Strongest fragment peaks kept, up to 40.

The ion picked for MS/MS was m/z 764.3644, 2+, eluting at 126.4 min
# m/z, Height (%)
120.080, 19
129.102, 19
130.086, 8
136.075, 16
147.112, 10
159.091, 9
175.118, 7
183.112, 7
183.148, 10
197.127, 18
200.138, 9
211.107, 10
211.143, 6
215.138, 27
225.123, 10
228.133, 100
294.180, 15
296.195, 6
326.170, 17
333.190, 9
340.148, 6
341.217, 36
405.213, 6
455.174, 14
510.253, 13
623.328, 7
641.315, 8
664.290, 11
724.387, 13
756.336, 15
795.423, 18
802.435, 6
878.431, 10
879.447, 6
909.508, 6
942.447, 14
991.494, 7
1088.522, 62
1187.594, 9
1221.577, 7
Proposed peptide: ELDDLM[+15.9949]ATLSEFK
P(correct): 99%
PTMs: oxidation on M6; Theoretical neutral mass: 1526.7174 Da; Intensity explained: 33%; Bonds covered: 7 of 12; Organism: Mytilus edulis; Precursor neutral mass: 1526.714 Da; Stretches of unproven order: E1-L5, S10-E11
Assigned peaks:
* 215.138 = a2+
* 120.080 = imm(F)
* 129.102 = y1-H2O+
* 795.423 = y7+
* 294.180 = y2+
* 455.174 = b4-H2O+
* 942.447 = y8+
* 510.253 = y4+
* 724.387 = y6+
* 147.112 = y1+
* 225.123 = b2-H2O+
* 130.086 = y1-NH3+
* 623.328 = y5+
* 340.148 = b3-H2O+
* 405.213 = y3-H2O+

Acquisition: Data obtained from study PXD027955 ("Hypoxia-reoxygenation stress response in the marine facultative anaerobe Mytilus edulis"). Organism: Mytilus edulis. Recorded for this sample: material: digestive gland mitochondria; extract: phosphoprotein enrichment; treatment: normoxic control. Digested with trypsin. Acquired on Q Exactive.